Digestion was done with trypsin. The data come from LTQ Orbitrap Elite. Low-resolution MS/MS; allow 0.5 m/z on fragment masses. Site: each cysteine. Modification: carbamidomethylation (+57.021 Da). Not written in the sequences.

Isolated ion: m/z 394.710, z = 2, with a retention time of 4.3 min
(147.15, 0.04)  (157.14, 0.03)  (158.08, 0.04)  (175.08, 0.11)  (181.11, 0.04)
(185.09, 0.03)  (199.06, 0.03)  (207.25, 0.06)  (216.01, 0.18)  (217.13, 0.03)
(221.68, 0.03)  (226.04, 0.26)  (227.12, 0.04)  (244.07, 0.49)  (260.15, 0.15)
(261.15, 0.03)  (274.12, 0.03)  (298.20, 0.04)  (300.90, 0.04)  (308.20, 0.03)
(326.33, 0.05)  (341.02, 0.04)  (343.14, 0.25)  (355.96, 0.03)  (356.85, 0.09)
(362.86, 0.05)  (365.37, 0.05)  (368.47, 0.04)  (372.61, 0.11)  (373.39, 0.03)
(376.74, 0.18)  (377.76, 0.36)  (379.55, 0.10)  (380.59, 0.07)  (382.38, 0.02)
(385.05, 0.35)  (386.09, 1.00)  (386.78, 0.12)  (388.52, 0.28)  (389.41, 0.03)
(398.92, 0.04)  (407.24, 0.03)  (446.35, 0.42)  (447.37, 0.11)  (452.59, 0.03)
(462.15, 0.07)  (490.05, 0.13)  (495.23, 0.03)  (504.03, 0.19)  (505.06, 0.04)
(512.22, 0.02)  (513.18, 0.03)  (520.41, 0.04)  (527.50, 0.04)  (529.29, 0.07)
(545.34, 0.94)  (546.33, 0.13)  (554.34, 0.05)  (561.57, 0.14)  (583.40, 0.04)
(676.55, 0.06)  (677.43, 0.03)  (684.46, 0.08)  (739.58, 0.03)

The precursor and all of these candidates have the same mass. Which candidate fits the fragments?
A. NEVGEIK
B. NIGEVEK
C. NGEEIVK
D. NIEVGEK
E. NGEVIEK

NEVGEIK (A).

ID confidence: secure, 98%
Ion assignments: 386.09 (parent-H2O++) | 545.34 (y5+) | 244.07 (b2+) | 446.35 (y4+) | 226.04 (b2-H2O+) | 343.14 (b3+) | 216.01 (a2+) | 260.15 (y2+) | 546.33 (y5+ 13C) | 447.37 (y4+ 13C) | 529.29 (b5+) | 147.15 (y1+) | 512.22 (b5-NH3+)